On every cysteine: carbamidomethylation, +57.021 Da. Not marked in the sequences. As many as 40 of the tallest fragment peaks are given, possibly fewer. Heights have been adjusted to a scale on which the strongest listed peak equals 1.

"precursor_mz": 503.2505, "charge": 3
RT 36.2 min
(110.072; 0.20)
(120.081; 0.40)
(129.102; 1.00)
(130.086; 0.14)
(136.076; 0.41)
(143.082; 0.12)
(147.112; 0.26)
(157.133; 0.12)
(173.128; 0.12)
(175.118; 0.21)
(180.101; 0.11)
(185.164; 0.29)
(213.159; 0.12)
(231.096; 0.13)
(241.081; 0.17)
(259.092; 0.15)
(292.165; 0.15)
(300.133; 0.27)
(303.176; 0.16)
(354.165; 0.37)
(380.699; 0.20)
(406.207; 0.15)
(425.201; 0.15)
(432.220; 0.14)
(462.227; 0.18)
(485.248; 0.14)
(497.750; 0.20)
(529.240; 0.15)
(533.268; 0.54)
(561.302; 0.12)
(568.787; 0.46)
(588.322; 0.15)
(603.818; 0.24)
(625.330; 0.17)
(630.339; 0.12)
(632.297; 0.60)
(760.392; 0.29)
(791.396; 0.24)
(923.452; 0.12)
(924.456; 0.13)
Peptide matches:
  EELAAAYKEAEAGR | 99%
Modifications: none
Molecular formula: C64H102N18O24
Calculated monoisotopic mass: 1506.7314 Da
Matched intensity: 55%
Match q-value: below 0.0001
From protein: Paramyosin (100114679, A0A7M7H8N9)
Position in protein: 466-479
Stretches of unproven order: E9-A10, A12-G13
Peaks accounted for: 136.076 immonium Y | 143.082 internal AA | 175.118 y(1) | 231.096 a(2) | 241.081 b(2)-H2O | 259.092 b(2) | 292.165 internal YK | 303.176 y(3) | 354.165 b(3)-H2O | 380.699 y(7)++ | 425.201 b(4)-H2O | 432.220 y(4) | 462.227 y(8)++ | 485.248 y(5)-H2O | 497.750 y(9)++ | 533.268 y(10)++ | 568.787 y(11)++ | 625.330 y(12)++ | 632.297 y(6) | 760.392 y(7) | 923.452 y(8) | 924.456 y(8) isotope

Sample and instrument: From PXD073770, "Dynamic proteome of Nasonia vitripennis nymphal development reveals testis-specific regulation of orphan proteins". The sample was prepared from Nasonia vitripennis. The digesting enzyme was trypsin. The instrument was Q Exactive HF.